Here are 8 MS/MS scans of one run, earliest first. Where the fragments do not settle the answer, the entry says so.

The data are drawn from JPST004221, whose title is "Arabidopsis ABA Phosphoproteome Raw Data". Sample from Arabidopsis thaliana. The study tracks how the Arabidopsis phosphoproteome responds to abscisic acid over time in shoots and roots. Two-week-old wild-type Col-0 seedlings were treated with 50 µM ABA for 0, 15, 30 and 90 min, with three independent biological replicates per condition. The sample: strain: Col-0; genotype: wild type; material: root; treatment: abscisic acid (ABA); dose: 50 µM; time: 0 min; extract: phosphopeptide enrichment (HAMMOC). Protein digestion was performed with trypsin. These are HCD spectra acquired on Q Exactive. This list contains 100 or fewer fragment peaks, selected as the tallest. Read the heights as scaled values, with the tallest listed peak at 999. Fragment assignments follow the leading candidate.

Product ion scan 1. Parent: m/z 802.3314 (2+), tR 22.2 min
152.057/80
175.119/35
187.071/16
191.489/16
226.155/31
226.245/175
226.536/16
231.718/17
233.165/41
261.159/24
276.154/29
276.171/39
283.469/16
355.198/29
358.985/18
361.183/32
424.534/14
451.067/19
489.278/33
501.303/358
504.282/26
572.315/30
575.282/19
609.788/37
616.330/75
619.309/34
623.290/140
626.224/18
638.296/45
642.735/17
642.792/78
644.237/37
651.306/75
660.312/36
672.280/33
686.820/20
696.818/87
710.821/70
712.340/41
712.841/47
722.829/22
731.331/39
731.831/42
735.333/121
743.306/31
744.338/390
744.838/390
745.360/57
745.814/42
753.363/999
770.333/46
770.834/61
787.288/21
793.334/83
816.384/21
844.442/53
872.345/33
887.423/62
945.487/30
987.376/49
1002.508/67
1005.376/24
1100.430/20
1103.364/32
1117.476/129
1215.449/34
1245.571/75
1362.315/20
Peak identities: 276.15: y2 +EK; 501.30: y4 +PK; 616.33: y5 +D; 844.44: y7 +VE; 945.49: y8 +T; 1002.51: y9 +G; 575.28: y10(2+) +M[+15.9949]; 187.07: b2 +DA; 1103.36: b10; 609.79: y11-H3PO4(2+); 660.31: y12-H3PO4(2+); 1005.38: b10-H3PO4; 770.33: prec-CH4SO(2+); 793.33: prec-H2O(2+); 770.83: prec-CH4SO(2+)+i
Rank 1: DATS[+79.9663]M[+15.9949]GTVEDPKEK
Estimated probability: 95%
Modified residues: phosphorylation on S4 and oxidation on M5 | Monoisotopic mass: 1602.6484 Da | Bonds covered: 8 of 13 | Measured neutral mass: 1602.648 Da | Order not fixed by the main ion series: D1-A2, T3-S4, V8-E9, P11-K12, E13-K14

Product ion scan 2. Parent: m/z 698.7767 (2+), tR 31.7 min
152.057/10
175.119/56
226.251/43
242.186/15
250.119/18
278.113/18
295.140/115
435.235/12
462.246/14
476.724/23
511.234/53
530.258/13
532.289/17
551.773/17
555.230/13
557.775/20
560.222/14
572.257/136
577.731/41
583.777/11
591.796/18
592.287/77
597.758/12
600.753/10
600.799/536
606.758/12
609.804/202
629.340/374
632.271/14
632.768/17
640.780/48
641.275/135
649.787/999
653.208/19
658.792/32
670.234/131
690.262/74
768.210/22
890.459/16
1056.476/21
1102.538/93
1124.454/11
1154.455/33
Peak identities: 175.12: y1 +R; 435.24: y3 +PY; 532.29: y4 +P; 629.34: y5 +P; 476.72: y7(2+) +RS[+79.9663]; 560.22: y8(2+) +S[+79.9663]; 278.11: b2 +NY; 768.21: b5 +S[+79.9663]RS[+79.9663]; 511.23: y8-H3PO4(2+); 670.23: b5-H3PO4; 1124.45: b9-H3PO4; 250.12: a2; 649.79: prec-H3PO4(2+); 690.26: prec-NH3(2+)
Rank 1: NYS[+79.9663]RS[+79.9663]PPPYR
Estimated probability: 99%
Modified residues: phosphorylation on S3 and phosphorylation on S5 | Monoisotopic mass: 1395.5374 Da | Bonds covered: 6 of 9 | Measured neutral mass: 1395.539 Da | Order not fixed by the main ion series: N1-Y2, R4-S5, P8-Y9

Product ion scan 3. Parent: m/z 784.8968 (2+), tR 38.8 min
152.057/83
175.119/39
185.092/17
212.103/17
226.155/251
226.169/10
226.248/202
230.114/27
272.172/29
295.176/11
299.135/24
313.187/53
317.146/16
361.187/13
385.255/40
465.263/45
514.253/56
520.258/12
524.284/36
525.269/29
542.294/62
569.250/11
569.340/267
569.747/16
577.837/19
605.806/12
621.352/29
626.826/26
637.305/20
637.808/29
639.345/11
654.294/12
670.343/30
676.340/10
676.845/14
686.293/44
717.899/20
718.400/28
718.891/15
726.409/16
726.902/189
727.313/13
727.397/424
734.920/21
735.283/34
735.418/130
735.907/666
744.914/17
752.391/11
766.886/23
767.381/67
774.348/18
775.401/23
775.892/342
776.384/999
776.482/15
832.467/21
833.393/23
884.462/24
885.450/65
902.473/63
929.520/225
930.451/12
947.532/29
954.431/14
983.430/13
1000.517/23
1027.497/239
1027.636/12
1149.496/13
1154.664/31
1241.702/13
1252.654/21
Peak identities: 175.12: y1 +R; 385.26: y3 +PL; 569.34: y5 +PS; 833.39: y7 +PS[+79.9663]; 930.45: y8 +P; 1027.50: y9 +P; 514.25: y9(2+); 1252.65: y11 +PK; 626.83: y11(2+); 670.34: y12(2+) +S; 230.11: b2 +QT; 317.15: b3 +S; 542.29: b5 +PK; 639.35: b6 +P; 735.42: y7-H3PO4; 832.47: y8-H3PO4; 929.52: y9-H3PO4; 465.26: y9-H3PO4(2+); 1154.66: y11-H3PO4; 577.84: y11-H3PO4(2+); 1241.70: y12-H3PO4; 621.35: y12-H3PO4(2+); 212.10: b2-H2O; 299.14: b3-H2O; 524.28: b5-H2O; 525.27: b5-NH3; 902.47: b9-H3PO4; 983.43: b9-NH3; 735.91: prec-H3PO4(2+); 775.89: prec-H2O(2+); 776.38: prec-NH3(2+); 185.09: SP internal; 226.16: PK internal; 295.18: SPK-H2O internal; 313.19: SPK internal
Rank 1: QTSPKPPPS[+79.9663]PSPLR
Estimated probability: 98%
Modified residues: phosphorylation on S9 | Monoisotopic mass: 1567.7760 Da | Bonds covered: 8 of 13 | Protein match: UDP-glucuronic acid decarboxylase 5 (UXS5, Q9SN95) | Residues: 7-20 | Taxon: Arabidopsis thaliana | Measured neutral mass: 1567.779 Da | Order not fixed by the main ion series: Q1-T2, P4-K5, P8-S9, P10-S11, P12-L13

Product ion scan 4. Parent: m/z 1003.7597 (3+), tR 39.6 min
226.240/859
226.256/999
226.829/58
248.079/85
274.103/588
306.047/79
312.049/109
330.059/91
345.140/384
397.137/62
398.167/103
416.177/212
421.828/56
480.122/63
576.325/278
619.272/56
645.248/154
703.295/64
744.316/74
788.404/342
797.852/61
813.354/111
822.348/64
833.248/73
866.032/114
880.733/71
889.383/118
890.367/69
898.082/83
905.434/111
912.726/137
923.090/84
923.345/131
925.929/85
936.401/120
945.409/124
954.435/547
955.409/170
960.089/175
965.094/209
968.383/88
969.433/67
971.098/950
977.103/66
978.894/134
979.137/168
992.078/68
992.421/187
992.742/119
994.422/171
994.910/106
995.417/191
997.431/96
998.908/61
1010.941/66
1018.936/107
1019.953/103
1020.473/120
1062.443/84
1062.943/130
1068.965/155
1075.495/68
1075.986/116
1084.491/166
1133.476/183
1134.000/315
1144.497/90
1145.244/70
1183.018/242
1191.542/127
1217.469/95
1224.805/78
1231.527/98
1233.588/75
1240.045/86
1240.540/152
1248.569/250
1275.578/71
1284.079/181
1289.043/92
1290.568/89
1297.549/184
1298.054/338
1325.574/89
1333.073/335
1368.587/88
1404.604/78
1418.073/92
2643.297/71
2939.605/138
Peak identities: 576.33: y4; 788.40: y6 +PD; 955.41: y7 +S[+79.9663]; 813.35: y13(2+); 1068.97: y18(2+); 1133.48: y19(2+) +E; 1183.02: y20(2+) +V; 1240.54: y21(2+) +D; 1297.55: y22(2+) +N; 1333.07: y23(2+) +A; 1368.59: y24(2+) +A; 912.73: y24(3+); 936.40: y25(3+) +A; 274.10: b3 +SDA; 345.14: b4 +A; 416.18: b5 +A; 645.25: b7 +ND; 744.32: b8 +V; 1217.47: b23(2+); 1418.07: b26(2+) +WSK; 925.93: y16-H3PO4(2+); 969.43: y17-H3PO4(2+); 1019.95: y18-H3PO4(2+); 1084.49: y19-H3PO4(2+); 1191.54: y21-H3PO4(2+); 1231.53: y21-H2O(2+); 1248.57: y22-H3PO4(2+); 1289.04: y22-NH3(2+); 1284.08: y23-H3PO4(2+); 398.17: b5-H2O; 1018.94: b20-H2O(2+); 1062.44: b21-H3PO4(2+); 971.10: prec-H3PO4(3+); 1062.94: b21-H3PO4(2+)+i; 1298.05: y22(2+)+i
Rank 1: SDAAANDVETSGEHNRPDTSS[+79.9663]PDWSKR
Estimated probability: 75%
Other possibilities: SDAAANDVETSGEHNRPDTS[+79.9663]SPDWSKR 15%; SDAAANDVETSGEHNRPDT[+79.9663]SSPDWSKR 5%
Measured neutral mass: 3008.257 Da

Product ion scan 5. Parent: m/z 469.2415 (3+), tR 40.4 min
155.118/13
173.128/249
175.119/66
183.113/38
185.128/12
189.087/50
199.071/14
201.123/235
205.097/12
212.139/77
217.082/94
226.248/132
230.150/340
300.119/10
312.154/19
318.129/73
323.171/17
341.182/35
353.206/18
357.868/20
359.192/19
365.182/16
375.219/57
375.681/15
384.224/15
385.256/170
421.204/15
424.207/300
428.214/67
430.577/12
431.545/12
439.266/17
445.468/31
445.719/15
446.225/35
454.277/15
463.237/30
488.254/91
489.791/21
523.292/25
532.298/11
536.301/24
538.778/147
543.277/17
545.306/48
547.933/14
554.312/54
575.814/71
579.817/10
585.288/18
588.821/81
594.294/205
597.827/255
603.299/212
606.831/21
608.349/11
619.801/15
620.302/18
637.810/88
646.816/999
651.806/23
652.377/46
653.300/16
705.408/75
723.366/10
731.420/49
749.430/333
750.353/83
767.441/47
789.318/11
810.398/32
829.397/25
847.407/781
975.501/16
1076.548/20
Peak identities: 175.12: y1 +R; 385.26: y3 +PL; 653.30: y5 +TS[+79.9663]; 750.35: y6 +P; 375.68: y6(2+); 847.41: y7 +P; 424.21: y7(2+); 975.50: y8 +K; 488.25: y8(2+); 1076.55: y9 +T; 538.78: y9(2+); 603.30: y10(2+) +E; 646.82: y11(2+) +S; 431.55: y11(3+); 201.12: b2 +IS; 454.28: y4-H3PO4; 652.38: y6-H3PO4; 749.43: y7-H3PO4; 829.40: y7-H2O; 375.22: y7-H3PO4(2+); 439.27: y8-H3PO4(2+); 489.79: y9-H3PO4(2+); 554.31: y10-H3PO4(2+); 594.29: y10-H2O(2+); 597.83: y11-H3PO4(2+); 637.81: y11-H2O(2+); 183.11: b2-H2O; 312.15: b3-H2O; 173.13: a2; 463.24: prec-H2O(3+); 189.09: SE-CO internal; 199.07: SE-H2O internal; 212.14: TK-H2O internal; 217.08: SE internal; 230.15: TK internal; 300.12: SET-H2O internal; 318.13: SET internal; 341.18: ETK-H2O internal; 359.19: ETK internal; 446.23: SETK internal
Rank 1: ISETKPPTS[+79.9663]PLR
Estimated probability: 95%
Other possibilities: ISETKPPT[+79.9663]SPLR 5%
Modified residues: phosphorylation on S9 | Monoisotopic mass: 1404.7014 Da | Bonds covered: 9 of 11 | Protein match: Chaperone protein dnaJ 6 (ATJ6, Q9FL54) | Residues: 198-209 | Taxon: Arabidopsis thaliana | Measured neutral mass: 1404.703 Da | Order not fixed by the main ion series: T8-S9, P10-L11

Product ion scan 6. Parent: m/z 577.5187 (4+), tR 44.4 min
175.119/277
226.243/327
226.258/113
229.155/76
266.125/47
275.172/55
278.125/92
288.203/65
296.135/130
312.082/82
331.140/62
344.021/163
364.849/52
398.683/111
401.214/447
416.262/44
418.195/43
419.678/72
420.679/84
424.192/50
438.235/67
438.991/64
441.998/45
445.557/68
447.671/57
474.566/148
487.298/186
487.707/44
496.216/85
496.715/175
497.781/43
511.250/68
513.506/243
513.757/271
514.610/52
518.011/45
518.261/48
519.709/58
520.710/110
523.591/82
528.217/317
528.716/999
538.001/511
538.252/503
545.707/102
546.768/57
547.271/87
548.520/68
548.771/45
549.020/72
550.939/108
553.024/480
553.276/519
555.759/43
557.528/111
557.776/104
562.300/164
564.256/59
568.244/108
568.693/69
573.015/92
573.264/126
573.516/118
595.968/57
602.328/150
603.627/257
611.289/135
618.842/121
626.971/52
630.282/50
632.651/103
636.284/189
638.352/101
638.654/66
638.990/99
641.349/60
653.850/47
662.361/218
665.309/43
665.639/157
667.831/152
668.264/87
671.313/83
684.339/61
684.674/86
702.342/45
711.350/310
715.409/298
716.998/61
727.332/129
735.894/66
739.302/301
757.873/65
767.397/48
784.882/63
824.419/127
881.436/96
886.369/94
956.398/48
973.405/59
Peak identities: 175.12: y1 +R; 401.21: y3 +PE; 418.20: y6(2+) +PRT[+79.9663]; 546.77: y8(2+) +TR; 364.85: y8(3+); 611.29: y9(2+) +E; 667.83: y10(2+) +L; 445.56: y10(3+); 711.35: y11(2+) +S; 474.57: y11(3+); 784.88: y12(2+) +F; 523.59: y12(3+); 547.27: y13(3+) +A; 671.31: y16(3+) +QED; 717.00: y17(3+) +H; 538.00: y17(4+); 555.76: y18(4+) +A; 296.14: b3 +SAH; 424.19: b4 +Q; 668.26: b6 +ED; 739.30: b7 +A; 886.37: b8 +F; 973.41: b9 +S; 636.28: b16(3+); 497.78: y8-H3PO4(2+); 538.25: y8-NH3(2+); 562.30: y9-H3PO4(2+); 618.84: y10-H3PO4(2+); 662.36: y11-H3PO4(2+); 702.34: y11-H2O(2+); 735.89: y12-H3PO4(2+); 278.13: b3-H2O; 553.02: prec-H3PO4(4+); 573.02: prec-H2O(4+); 573.26: prec-NH3(4+); 553.28: prec-H3PO4(4+)+i; 573.52: prec-NH3(4+)+i
Rank 1: SAHQEDAFSLETRPRT[+79.9663]PER
Estimated probability: 95%
Modified residues: phosphorylation on T16 | Monoisotopic mass: 2306.0441 Da | Bonds covered: 13 of 18 | Measured neutral mass: 2306.046 Da | Order not fixed by the main ion series: E5-D6, T12-R13, P14-T16, P17-E18

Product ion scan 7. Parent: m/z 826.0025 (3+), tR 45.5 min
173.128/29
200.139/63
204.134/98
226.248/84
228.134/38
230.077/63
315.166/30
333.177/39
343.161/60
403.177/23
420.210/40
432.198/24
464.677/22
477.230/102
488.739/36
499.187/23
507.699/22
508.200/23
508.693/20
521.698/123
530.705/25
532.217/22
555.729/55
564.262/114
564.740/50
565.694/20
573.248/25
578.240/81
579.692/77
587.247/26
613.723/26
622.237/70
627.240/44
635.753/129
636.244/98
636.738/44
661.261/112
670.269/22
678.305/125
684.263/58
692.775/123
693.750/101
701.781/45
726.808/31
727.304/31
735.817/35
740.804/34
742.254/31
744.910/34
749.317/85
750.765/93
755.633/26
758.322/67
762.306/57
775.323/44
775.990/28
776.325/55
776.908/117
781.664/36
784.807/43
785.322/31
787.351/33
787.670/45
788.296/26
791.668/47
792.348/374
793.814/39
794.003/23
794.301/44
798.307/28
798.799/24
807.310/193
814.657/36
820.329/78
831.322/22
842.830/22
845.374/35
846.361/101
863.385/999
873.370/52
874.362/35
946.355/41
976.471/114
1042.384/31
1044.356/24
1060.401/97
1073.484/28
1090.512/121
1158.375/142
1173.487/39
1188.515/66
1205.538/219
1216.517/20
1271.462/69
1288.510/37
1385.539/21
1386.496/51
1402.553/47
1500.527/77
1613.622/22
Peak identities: 204.13: y2 +GK; 333.18: y3 +E; 420.21: y4 +S; 477.23: y5 +G; 564.26: y6 +S; 678.31: y7 +N; 792.35: y8 +N; 863.39: y9 +A; 432.20: y9(2+); 976.47: y10 +I; 488.74: y10(2+); 1090.51: y11 +N; 1205.54: y12 +D; 403.18: b3 +MDR; 532.22: b4 +E; 661.26: b5 +E; 762.31: b6 +T; 1158.38: b9 +S[+79.9663]DN; 579.69: b9(2+); 1271.46: b10 +I; 1386.50: b11 +D; 693.75: b11(2+); 1500.53: b12 +N; 750.77: b12(2+); 1613.62: b13 +I; 807.31: b13(2+); 842.83: b14(2+) +A; 315.17: y3-H2O; 775.32: y8-NH3; 845.37: y9-H2O; 846.36: y9-NH3; 1073.48: y11-NH3; 1188.52: y12-NH3; 946.36: b8-H3PO4; 1060.40: b9-H3PO4; 530.71: b9-H3PO4(2+); 1173.49: b10-H3PO4; 587.25: b10-H3PO4(2+); 1288.51: b11-H3PO4; 1402.55: b12-H3PO4; 701.78: b12-H3PO4(2+); 742.25: b12-NH3(2+); 758.32: b13-H3PO4(2+); 798.31: b13-H2O(2+); 798.80: b13-NH3(2+); 820.33: prec-NH3(3+); 200.14: NI-CO internal; 228.13: NI internal; 230.08: DN internal; 343.16: DNI internal
Rank 1: MDREETS[+79.9663]DNIDNIANNSGSEGK
Estimated probability: 95%
Modified residues: phosphorylation on S7 | Monoisotopic mass: 2474.9857 Da | Bonds covered: 16 of 21 | Protein match: AT-hook motif nuclear-localized protein 24 (AHL24, O49662) | Residues: 61-82 | Taxon: Arabidopsis thaliana | Measured neutral mass: 2474.986 Da | Order not fixed by the main ion series: M1-R3, S7-N9, G21-K22

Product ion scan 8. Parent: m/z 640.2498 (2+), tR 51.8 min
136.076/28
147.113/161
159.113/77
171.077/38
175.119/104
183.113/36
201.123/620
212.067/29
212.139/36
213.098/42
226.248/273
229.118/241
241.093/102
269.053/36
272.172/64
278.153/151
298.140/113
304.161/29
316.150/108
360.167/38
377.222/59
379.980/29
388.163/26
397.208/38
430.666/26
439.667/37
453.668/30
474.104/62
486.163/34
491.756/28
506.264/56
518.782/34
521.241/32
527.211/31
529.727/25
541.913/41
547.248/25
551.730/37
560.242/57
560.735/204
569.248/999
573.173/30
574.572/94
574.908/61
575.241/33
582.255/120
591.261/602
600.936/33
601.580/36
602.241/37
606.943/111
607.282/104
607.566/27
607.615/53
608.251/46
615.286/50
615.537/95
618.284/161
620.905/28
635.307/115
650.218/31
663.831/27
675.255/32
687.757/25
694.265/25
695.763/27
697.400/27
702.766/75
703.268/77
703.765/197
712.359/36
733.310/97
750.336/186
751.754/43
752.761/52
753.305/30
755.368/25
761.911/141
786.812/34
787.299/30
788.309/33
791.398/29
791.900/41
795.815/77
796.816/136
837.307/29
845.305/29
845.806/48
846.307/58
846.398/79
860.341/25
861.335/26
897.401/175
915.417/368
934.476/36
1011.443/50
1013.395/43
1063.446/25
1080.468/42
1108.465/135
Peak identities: 147.11: y1 +K; 278.15: y2 +M; 377.22: y3 +V; 506.26: y4 +E; 635.31: y5 +E; 750.34: y6 +D; 897.40: y7 +F; 1011.44: y8 +N; 269.05: b2 +TS[+79.9663]; 618.28: y5-NH3; 733.31: y6-NH3; 1080.47: y9-H3PO4; 171.08: b2-H3PO4; 591.26: prec-H3PO4(2+)
Rank 1: TS[+79.9663]NFDEEVMK
Estimated probability: 80%
Other possibilities: T[+79.9663]SNFDEEVMK 20%
Measured neutral mass: 1278.485 Da